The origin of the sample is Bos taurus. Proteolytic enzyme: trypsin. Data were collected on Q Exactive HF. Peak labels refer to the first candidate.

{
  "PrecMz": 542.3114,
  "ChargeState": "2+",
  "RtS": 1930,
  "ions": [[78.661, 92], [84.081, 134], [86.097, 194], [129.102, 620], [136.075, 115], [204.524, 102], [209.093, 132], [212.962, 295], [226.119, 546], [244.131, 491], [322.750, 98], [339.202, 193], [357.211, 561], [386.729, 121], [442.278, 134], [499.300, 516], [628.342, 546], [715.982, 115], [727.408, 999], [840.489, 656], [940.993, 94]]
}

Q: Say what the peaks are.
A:
ion	m/z
y4	442.278
y5 +G	499.300
y6 +E	628.342
y7 +V	727.408
y8 +I	840.489
b2 +DK	244.131
b3 +I	357.211
b2-H2O	226.119
b3-H2O	339.202
immonium K-NH3	84.081
immonium L/I	86.097

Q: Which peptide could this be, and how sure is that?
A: DKIVEGGPLR (secure)

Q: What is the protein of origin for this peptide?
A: Allergen Bos d 2 (Q28133), residues 43 to 52 (shared; other genes: 1).